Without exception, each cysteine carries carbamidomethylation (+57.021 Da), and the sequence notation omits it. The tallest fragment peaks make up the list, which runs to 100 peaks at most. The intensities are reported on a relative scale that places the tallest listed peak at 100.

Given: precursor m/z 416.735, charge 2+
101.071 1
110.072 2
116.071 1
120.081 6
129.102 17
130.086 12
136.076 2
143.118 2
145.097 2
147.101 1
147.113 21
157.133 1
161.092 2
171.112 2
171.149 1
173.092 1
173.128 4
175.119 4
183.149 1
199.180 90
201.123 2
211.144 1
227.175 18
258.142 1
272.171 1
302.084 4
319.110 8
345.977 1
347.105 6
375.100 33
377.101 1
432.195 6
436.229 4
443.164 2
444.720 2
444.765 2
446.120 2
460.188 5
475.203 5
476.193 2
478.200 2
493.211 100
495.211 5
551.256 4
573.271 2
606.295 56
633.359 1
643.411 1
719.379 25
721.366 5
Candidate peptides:
  LLACDIK	99%
Mods: only the fixed ones
Chemical formula: C36H65N9O11S
Calculated mass: 831.4524 Da
Matched intensity: 52%
Backbone bonds with an ion: 4 of 6
Residues the ladder does not order: A3-D5
Assigned peaks:
129.10	y1-H2O
130.09	y1-NH3
147.11	y1
199.18	a2
227.18	b2
347.11	internal-ACD
460.19	internal-LACD
573.27	b5
606.30	y5
719.38	y6

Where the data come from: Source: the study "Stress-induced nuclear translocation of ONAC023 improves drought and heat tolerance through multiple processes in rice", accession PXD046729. Sample origin: Oryza sativa. Seedlings crosslinked with EGS and formaldehyde, proteins extracted and immunoprecipitated with anti-FLAG magnetic beads, eluted, briefly run on SDS-PAGE, in-gel trypsin digestion; LC-MS/MS on Orbitrap Velos Pro. Recorded for this sample: strain: Zhonghua 11 (japonica); material: seedlings; extract: anti-FLAG immunoprecipitation, in-gel trypsin digest. Data acquired on LTQ Orbitrap Velos.